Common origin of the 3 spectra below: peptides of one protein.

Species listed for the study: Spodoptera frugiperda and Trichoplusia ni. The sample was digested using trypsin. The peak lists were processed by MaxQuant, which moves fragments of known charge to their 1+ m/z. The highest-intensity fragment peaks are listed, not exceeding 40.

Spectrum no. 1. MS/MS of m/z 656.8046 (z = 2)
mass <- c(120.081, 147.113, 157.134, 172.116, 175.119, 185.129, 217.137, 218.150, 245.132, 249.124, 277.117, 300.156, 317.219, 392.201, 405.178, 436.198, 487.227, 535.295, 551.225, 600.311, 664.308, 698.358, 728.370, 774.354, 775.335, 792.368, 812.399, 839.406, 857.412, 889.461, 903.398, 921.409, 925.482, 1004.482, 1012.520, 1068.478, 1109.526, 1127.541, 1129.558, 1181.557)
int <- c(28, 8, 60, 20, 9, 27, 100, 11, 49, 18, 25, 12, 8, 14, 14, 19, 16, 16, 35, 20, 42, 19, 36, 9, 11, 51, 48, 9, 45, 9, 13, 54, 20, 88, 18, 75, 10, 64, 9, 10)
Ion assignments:
- y1 +R, 175.119
- y3 +NM(ox), 436.198
- y4 +D, 551.225
- y5 +I, 664.308
- y6 +Q, 792.368
- y7 +E, 921.409
- y8 +F, 1068.478
- y9 +L, 1181.557
- b2 +ML, 245.132
- b3 +F, 392.201
- y4-CH4SO, 487.227
- y5-CH4SO, 600.311
- y6-CH4SO, 728.370
- y6-H2O, 774.354
- y6-NH3, 775.335
- y7-CH4SO, 857.412
- y7-H2O, 903.398
- y8-CH4SO, 1004.482
- a2, 217.137
- internal FE-CO, 249.124
- internal FE, 277.117
- internal FEQ, 405.178
- F immonium, 120.081
Best match: MLFEQIDNM(ox)R
Match probability: 0.99

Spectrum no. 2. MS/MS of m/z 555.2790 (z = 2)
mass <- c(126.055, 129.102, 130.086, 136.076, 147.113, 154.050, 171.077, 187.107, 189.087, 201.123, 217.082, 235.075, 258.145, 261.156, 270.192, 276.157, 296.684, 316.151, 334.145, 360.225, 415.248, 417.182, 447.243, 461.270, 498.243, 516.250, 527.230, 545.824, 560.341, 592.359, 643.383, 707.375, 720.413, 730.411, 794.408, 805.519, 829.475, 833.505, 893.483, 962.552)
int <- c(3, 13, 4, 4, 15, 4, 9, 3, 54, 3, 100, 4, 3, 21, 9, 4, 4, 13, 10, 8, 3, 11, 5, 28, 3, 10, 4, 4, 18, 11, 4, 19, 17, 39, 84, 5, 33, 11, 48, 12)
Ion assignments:
- y1 +K, 147.113
- y2 +N, 261.156
- y3 +V, 360.225
- y4 +T, 461.270
- y5 +V, 560.341
- y6 +M(ox), 707.375
- y7 +S, 794.408
- y8 +V, 893.483
- y8²⁺, 447.243
- b2 +SE, 217.082
- b3 +V, 316.151
- y1-H2O, 129.102
- y1-NH3, 130.086
- y6-CH4SO, 643.383
- y7-CH4SO, 730.411
- y8-CH4SO, 829.475
- a2, 189.087
- internal VS, 187.107
- internal VT, 201.123
- internal SM(ox), 235.075
- internal VSM(ox), 334.145
Best match: SEVSM(ox)VTVNK
Match probability: 0.99

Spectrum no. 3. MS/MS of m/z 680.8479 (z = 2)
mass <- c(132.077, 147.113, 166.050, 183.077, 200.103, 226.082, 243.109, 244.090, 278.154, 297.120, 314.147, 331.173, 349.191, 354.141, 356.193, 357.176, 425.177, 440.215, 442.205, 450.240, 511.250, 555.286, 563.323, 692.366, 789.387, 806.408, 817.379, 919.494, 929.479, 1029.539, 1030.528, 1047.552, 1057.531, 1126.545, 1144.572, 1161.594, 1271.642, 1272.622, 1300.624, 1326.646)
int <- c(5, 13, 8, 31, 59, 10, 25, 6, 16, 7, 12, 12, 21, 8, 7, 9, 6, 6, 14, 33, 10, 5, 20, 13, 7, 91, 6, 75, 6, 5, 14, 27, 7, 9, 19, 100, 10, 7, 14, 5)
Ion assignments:
- y1 +K, 147.113
- y2 +M, 278.154
- y3 +A, 349.191
- y4 +T, 450.240
- y5 +L, 563.323
- y6 +E, 692.366
- y7 +N, 806.408
- y8 +I, 919.494
- y9 +Q, 1047.552
- y10 +N, 1161.594
- b2 +AQ, 200.103
- b3 +N, 314.147
- b4 +Q, 442.205
- b5 +I, 555.286
- y7-NH3, 789.387
- y9-H2O, 1029.539
- y9-NH3, 1030.528
- y10-NH3, 1144.572
- y11-H2O, 1271.642
- y11-NH3, 1272.622
- b2-NH3, 183.077
- b3-NH3, 297.120
- b4-NH3, 425.177
- internal QN, 243.109
- internal NQI, 356.193
- internal INE, 357.176
Best match: AQNQINELTAMK
Match probability: 0.99

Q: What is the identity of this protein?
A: Nucleoprotein TPR (LOC113495827, A0A7E5VQQ7, Trichoplusia ni).